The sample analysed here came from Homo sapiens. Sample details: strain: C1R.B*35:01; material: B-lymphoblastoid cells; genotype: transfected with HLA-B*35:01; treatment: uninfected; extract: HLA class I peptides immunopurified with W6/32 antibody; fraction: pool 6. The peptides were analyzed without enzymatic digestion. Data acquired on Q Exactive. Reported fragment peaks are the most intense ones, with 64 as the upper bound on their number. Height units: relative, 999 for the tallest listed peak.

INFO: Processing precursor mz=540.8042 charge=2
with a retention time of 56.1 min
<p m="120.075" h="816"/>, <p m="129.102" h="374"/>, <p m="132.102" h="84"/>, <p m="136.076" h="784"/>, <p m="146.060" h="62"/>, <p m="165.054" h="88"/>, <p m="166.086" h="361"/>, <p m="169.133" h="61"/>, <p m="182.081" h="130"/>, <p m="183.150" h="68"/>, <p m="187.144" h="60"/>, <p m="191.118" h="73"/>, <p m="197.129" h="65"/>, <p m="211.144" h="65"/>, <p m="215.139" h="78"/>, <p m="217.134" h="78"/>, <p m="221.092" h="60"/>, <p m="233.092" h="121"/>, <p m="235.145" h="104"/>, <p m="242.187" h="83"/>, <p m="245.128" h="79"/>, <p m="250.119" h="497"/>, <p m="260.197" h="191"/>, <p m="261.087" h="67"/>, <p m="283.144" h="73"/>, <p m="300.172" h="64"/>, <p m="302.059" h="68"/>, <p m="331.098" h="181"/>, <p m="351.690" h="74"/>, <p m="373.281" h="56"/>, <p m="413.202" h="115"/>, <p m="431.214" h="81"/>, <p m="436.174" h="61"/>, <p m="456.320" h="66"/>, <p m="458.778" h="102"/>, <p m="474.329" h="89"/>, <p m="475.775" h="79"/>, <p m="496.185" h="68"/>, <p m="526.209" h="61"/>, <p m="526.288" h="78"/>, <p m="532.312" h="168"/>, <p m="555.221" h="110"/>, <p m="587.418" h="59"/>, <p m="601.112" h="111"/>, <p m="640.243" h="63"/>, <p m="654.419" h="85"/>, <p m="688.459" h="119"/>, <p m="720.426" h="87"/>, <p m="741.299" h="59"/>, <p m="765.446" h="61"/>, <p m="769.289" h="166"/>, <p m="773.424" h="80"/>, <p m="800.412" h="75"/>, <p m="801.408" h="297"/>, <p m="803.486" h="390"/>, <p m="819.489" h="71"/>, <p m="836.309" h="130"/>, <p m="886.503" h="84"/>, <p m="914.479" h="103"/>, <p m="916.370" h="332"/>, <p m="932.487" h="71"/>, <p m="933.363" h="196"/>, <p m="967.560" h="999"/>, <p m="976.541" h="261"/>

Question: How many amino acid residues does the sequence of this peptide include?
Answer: Residues: 9.

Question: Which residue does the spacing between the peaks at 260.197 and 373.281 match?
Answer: They sit 113.084 apart, and that matches leucine or isoleucine (L/I) (residue mass 113.084).

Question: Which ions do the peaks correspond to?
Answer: y1 at 132.102, imm. Y at 136.076, y2-H2O at 242.187, a2 at 250.119, y2 at 260.197, b2-NH3 at 261.087, y3 at 373.281, int. DTLT at 431.214, y4-H2O at 456.320, y4 at 474.329, y5 at 587.418, y6 at 688.459, y7 at 803.486

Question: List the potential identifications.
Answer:
1. NYDTLTLKL - secure

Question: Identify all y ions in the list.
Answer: y1, y2, y3, y4, y5, y6 and y7.

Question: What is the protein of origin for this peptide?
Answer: Armadillo-like helical domain-containing protein 3 (ARMH3, Q5T2E6), residues 628 to 636.